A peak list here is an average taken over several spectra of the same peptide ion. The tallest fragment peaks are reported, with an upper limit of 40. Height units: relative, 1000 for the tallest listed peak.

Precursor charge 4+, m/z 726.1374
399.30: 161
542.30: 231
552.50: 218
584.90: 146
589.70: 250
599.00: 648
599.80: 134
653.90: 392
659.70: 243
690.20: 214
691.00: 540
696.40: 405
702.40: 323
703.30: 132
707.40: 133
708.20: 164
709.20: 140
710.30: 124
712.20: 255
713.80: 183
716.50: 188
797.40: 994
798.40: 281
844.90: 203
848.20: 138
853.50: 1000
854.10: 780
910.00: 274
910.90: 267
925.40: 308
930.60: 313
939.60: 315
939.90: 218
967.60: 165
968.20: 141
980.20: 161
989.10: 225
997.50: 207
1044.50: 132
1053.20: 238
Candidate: IHISDVMATDLPGLEDLGVQPTPLELK
Match confidence: fairly confident
Could also be: nothing close
Elemental formula: C129H213N31O42S
Calculated mass: 2900.5205 Da
Matched intensity: 43%
Cleavages seen: 6 of 26
Protein match: NADH dehydrogenase [ubiquinone] 1 alpha subcomplex subunit 9, mitochondrial (Ndufa9, Q5BK63)
Residues the ladder does not order: I1-T9, P12-G18, P21-K27
What each peak is: 853.50 = y16++, 797.40 = y7, 599.00 = b11++ or y5, 939.60 = b18++, 930.60 = b18-H2O++ or y26+++, 925.40 = y8, 798.40 = y7 M+1, 910.00 = y17++, 1053.20 = b20++, 542.30 = b10++, 989.10 = b19++, 967.60 = y18++

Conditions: Organism: Rattus norvegicus. Precursor fragmentation: CID. MS2 resolution: low (0.5 m/z tolerance).